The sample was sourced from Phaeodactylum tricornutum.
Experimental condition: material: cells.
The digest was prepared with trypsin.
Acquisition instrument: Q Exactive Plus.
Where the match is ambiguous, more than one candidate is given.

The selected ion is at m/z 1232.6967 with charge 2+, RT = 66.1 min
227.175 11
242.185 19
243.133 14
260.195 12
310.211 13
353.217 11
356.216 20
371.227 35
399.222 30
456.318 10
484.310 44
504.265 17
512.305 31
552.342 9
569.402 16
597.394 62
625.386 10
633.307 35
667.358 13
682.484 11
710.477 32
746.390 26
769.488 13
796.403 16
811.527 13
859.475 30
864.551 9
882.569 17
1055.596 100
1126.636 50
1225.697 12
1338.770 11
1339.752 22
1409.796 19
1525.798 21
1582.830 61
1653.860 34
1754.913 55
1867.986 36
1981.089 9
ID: IKELIITAGGENVAPVLIEDELK (very high)
Calculated monoisotopic mass: 2463.3836 Da | Mass error: -1.9 ppm | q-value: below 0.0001 | Protein match: Long-chain acyl-CoA synthetase 4 (U5TS58) | Location: 512-534 | Organism: Phaeodactylum tricornutum | Neutral mass: 2463.379 Da | Stretches of unproven order: I1-K2, G10-E11, P15-V16, D20-E21, L22-K23
Assignments: 227.175 = internal LI | 242.185 = b2 | 243.133 = internal EL | 260.195 = y2 | 310.211 = internal PVL | 353.217 = b3-H2O | 356.216 = internal ELI | 371.227 = b3 | 456.318 = a4 | 484.310 = b4 | 504.265 = y4 | 552.342 = internal PVLIE | 569.402 = a5 | 597.394 = b5 | 633.307 = y5 | 682.484 = a6 | 710.477 = b6 | 746.390 = y6 | 811.527 = b7 | 859.475 = y7 | 864.551 = b8-H2O | 882.569 = b8 | 1055.596 = y9 | 1126.636 = y10 | 1225.697 = y11 | 1338.770 = b13 | 1339.752 = y12 | 1409.796 = b14 | 1525.798 = y14 | 1582.830 = y15 | 1653.860 = y16 | 1754.913 = y17 | 1867.986 = y18 | 1981.089 = y19